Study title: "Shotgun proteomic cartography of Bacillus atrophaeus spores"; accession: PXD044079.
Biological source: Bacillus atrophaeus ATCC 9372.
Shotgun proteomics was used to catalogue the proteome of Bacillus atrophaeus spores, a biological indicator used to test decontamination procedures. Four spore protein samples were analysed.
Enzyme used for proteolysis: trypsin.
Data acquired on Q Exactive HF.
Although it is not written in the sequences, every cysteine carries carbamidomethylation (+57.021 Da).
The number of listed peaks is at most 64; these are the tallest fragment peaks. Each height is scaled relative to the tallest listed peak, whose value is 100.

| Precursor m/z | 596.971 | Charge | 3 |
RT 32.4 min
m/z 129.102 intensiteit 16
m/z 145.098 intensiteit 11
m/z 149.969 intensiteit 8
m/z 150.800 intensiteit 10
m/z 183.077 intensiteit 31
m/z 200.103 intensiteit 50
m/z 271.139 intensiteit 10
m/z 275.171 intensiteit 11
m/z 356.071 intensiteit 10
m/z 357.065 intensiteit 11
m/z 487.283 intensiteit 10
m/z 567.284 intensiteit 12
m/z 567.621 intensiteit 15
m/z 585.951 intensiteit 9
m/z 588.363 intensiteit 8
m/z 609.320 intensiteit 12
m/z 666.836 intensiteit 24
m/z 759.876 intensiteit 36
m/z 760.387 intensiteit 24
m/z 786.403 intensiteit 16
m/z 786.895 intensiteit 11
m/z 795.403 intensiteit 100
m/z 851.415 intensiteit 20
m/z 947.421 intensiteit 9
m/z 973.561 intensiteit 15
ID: AQASVDEDKAKELEQK
Conf.: probable, 90%
PTMs: none | Elemental formula: C74H125N21O30 | Theoretical neutral mass: 1787.8901 Da | Backbone bonds with an ion: 6 of 15 | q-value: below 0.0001 | Protein: Signal recognition particle protein (ffh, A0ABN3Z955) | Position in protein: 308-323 | Order not shown by the fragments: A1-Q2, S4-V5, E7-D8, K9-E14, Q15-K16
Marked peaks: 275.171: y2 | 973.561: y8 | 487.283: y8(2+) | 609.320: y10(2+) | 666.836: y11(2+) | 759.876: y13(2+) | 795.403: y14(2+) | 200.103: b2 | 271.139: b3 | 129.102: y1-H2O | 786.403: y14-H2O(2+) | 786.895: y14-NH3(2+) | 183.077: b2-NH3